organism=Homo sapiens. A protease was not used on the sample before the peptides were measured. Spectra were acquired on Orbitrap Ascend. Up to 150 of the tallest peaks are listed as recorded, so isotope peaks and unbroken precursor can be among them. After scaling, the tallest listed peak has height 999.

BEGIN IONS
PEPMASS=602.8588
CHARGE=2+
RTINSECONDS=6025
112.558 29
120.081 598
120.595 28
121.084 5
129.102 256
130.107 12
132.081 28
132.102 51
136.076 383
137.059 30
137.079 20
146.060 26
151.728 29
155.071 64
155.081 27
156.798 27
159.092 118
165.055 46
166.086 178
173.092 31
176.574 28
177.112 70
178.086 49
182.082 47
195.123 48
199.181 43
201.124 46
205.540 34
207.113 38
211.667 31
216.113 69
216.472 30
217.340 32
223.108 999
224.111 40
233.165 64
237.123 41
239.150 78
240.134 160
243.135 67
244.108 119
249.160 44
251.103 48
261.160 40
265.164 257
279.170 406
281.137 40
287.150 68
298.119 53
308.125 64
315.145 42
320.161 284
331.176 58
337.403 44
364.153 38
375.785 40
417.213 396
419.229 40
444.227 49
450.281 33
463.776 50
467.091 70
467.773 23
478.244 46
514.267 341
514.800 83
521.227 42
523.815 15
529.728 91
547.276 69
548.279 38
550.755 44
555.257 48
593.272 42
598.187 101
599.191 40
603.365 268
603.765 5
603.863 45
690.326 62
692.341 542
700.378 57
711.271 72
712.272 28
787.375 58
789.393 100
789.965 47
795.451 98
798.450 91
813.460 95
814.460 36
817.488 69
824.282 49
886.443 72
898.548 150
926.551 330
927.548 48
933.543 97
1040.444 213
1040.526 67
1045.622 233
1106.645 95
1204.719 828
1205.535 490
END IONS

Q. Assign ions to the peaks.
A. 132.102 -> y1, 279.170 -> y2, 444.227 -> b3, 700.378 -> b5, 813.460 -> b6, 926.551 -> b7, 463.776 -> b7++, 261.160 -> y2-H2O, 240.134 -> b2-H2O, 555.257 -> b4-NH3, 795.451 -> b6-H2O, 898.548 -> a7, 120.081 -> Imm-F, 159.092 -> Imm-W, 121.084 -> Imm-F isotope, 814.460 -> b6 isotope, 927.548 -> b7 isotope

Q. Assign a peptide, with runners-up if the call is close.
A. KEWQKLIFL
Confidence: 0.98
Probable second peptide in the scan: KYWDVPPPGF [z=2] - 166.086 -> y1, 223.108 -> y2, 320.161 -> y3, 417.213 -> y4, 478.244 -> b3, 514.267 -> y5, 593.272 -> b4, 692.341 -> b5, 789.393 -> b6, 886.443 -> b7, 1040.526 -> b9